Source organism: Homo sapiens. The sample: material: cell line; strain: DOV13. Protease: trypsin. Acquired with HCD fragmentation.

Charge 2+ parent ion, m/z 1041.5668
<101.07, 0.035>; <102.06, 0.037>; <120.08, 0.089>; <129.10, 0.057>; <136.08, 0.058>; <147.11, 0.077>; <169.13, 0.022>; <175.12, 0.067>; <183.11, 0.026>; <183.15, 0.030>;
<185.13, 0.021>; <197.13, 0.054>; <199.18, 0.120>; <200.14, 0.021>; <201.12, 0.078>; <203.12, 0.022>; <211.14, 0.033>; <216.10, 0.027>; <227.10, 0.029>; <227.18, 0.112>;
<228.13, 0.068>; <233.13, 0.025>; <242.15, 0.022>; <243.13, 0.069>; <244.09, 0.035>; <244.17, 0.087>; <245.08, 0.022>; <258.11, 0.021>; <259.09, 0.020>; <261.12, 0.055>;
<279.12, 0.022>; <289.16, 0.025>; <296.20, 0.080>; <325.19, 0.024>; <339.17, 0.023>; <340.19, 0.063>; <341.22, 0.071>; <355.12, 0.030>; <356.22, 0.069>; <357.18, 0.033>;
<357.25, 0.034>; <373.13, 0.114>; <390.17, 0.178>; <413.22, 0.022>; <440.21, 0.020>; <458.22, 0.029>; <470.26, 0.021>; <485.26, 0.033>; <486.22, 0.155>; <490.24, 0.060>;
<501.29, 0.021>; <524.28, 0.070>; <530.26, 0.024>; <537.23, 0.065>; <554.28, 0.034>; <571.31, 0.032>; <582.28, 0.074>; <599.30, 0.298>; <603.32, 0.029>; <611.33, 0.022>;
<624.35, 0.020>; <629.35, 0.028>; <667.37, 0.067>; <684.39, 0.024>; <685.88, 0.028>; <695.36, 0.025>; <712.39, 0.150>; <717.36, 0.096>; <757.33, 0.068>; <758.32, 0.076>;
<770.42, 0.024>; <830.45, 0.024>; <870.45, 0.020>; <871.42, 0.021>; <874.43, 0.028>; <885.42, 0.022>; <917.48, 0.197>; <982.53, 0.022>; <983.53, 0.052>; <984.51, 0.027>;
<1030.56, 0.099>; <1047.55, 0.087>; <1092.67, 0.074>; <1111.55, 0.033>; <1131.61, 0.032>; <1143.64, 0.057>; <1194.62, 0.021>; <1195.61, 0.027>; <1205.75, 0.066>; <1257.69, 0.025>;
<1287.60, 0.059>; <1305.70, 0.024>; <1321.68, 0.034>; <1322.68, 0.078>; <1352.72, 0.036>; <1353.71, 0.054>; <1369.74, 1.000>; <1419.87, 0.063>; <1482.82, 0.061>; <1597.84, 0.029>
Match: IIEENIPELLSLNLSNNR isolated at M+1
Match confidence: 90%
Other possibilities: -
Modifications: none; Monoisotopic mass: 2080.1164 Da; Intensity explained: 60%; From protein: Nuclear RNA export factor 1 (NXF1, Q9UBU9); Position in protein: 259-276; Species: Homo sapiens; Measured neutral mass: 2081.119 Da (M+1 peak)
Peak labels: 175.12 is y1, 289.16 is y2, 490.24 is y4, 603.32 is y5, 717.36 is y6, 830.45 is y7, 917.48 is y8, 1030.56 is y9, 1143.64 is y10, 1369.74 is y12, 1482.82 is y13, 984.51 is y17²⁺, 227.18 is b2, 356.22 is b3, 485.26 is b4, 599.30 is b5, 712.39 is b6, 1352.72 is y12-NH3, 582.28 is b5-NH3, 695.36 is b6-NH3, 199.18 is a2, 571.31 is a5, 684.39 is a6, 183.11 is LS-H2O internal, 183.15 is IP-CO internal, 200.14 is NI-CO internal, 201.12 is LS internal, 211.14 is IP internal, 216.10 is EN-CO internal, 227.10 is PE internal, 228.13 is NI internal, 243.13 is IE internal, 244.09 is EN internal, 259.09 is EE internal, 325.19 is NIP internal, 339.17 is ENI-H2O internal, 340.19 is IPE internal, 341.22 is LNL internal, 357.18 is ENI internal, 373.13 is EEN internal, 486.22 is IEEN internal, 102.06 is imm(E), 1353.71 is y12-NH3 M+1